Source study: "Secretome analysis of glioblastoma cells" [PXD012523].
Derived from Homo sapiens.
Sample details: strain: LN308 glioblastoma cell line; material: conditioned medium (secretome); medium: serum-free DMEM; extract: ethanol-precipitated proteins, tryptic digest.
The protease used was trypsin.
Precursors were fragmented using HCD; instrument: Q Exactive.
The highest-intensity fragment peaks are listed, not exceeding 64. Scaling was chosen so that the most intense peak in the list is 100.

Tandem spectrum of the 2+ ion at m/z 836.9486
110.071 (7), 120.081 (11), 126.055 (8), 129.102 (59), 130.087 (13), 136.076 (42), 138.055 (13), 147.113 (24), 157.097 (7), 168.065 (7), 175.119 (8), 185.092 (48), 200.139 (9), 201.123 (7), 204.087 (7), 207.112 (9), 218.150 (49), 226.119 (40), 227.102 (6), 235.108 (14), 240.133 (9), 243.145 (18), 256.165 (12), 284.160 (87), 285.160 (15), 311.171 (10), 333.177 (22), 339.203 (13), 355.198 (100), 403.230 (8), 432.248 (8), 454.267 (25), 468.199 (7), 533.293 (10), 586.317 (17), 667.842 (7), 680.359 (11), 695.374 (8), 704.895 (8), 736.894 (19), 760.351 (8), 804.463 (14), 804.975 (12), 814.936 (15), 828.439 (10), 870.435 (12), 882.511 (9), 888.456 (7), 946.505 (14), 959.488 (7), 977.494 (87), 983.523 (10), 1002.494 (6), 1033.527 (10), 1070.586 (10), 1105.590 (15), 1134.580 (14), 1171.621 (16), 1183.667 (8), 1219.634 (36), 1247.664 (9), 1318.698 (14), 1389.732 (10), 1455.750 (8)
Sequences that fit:
  [+26.0157]-TGVAVNKPAEFTVDAK, probability 0.90
Modifications: an acetaldehyde adduct on the N-terminus | Monoisotopic mass: 1671.8832 Da | Precursor error: -0.3 ppm | Intensity explained: 61% | Cleavages seen: 12 of 15 | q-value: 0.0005 | Protein's organism: Homo sapiens | Residues the ladder does not order: T1-G2, P8-E10
Fragment matches:
- b4, 355.198
- y9, 977.494
- b3, 284.160
- y1-H2O, 129.102
- y2, 218.150
- b2, 185.092
- y11, 1219.634
- b5, 454.267
- y1, 147.113
- y3, 333.177
- int NK, 243.145
- y10, 1105.590
- y12, 1318.698
- y1-NH3, 130.087
- a3, 256.165
- imm(F), 120.081
- y6, 680.359
- precursor-NH3++, 828.439
- y5, 533.293
- y13, 1389.732
- y2-H2O, 200.139
- y4, 432.248
- y13++, 695.374
- b14, 1455.750
- y2-NH3, 201.123
- y9-H2O, 959.488
- a2, 157.097